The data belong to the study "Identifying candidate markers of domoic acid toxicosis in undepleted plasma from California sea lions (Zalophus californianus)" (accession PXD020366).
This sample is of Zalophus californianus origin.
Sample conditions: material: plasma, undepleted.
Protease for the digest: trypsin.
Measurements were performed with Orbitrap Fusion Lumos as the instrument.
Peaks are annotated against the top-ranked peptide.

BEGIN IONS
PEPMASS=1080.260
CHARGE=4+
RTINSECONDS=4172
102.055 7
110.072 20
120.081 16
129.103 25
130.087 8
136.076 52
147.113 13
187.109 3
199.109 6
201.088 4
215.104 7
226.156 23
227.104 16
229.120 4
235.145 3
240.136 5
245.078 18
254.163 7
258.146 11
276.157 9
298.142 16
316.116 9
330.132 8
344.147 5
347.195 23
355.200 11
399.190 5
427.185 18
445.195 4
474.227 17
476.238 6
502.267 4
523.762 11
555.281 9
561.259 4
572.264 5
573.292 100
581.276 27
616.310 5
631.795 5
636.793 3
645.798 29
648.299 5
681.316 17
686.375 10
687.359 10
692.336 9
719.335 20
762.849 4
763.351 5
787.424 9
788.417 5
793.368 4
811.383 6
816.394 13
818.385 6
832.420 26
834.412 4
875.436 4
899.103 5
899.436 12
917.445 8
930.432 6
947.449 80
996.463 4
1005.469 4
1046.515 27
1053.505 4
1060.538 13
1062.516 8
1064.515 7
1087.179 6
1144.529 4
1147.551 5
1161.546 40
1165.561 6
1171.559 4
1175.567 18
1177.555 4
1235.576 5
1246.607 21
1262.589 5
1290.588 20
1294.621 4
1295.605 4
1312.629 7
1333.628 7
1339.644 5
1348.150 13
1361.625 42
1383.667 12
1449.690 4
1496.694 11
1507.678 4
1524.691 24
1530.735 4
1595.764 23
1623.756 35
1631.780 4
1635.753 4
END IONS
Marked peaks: 147.113 y1+; 276.157 y2+; 347.195 y3+; 476.238 y4+; 573.292 y5+; 686.375 y6+; 787.424 y7+; 1060.538 y9+; 1175.567 y10+; 1246.607 y11+; 1383.667 y12+; 692.336 y12++; 1530.735 y13+; 1631.780 y14+; 816.394 y14++; 1235.576 y21++; 1348.150 y23++; 899.103 y23+++; 254.163 b2+; 561.259 b4+; 648.299 b5+; 719.335 b6+; 832.420 b7+; 947.449 b8+; 474.227 b8++; 1046.515 b9+; 523.762 b9++; 1161.546 b10+; 581.276 b10++; 1290.588 b11+; 645.798 b11++; 1361.625 b12+; 681.316 b12++; 1524.691 b13+; 762.849 b13++; 1623.756 b14+; 129.103 y1-H2O+; 130.087 y1-NH3+; 258.146 y2-H2O+; 555.281 y5-H2O+; 996.463 y17-NH3++; 1339.644 y23-NH3++; 636.793 b11-H2O++; 1262.589 a11+; 1333.628 a12+; 1496.694 a13+; 1595.764 a14+; 187.109 int. DV-CO; 199.109 int. PE-CO; 201.088 int. EA; 215.104 int. DV; 226.156 int. PK; 227.104 int. PE; 229.120 int. LD; 245.078 int. DE; 298.142 int. PEA; 316.116 int. DEA; 330.132 int. DVD; 344.147 int. VDE; 355.200 int. PKE; 427.185 int. PEAE; 502.267 int. PKEF; 616.310 int. PKEFN; 102.055 E immonium; 110.072 H immonium; 120.081 F immonium; 136.076 Y immonium; 763.351 b13++ isotope; 899.436 y23+++ isotope
First choice: RPC[Carbamidomethyl]FSALDVDEAYVPKEFNAETFTFHADLC[Carbamidomethyl]TLPEAEK
Match probability: 98%
PTMs: carbamidomethylation on C3 and carbamidomethylation on C30 | Theoretical neutral mass: 4317.0035 Da | Intensity explained: 87% | Bond coverage: 26 of 36 | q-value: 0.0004 | Source protein: Albumin (ALB, A0A6J2DJK1) | Protein positions: 509-545 | Neutral mass: 4317.011 Da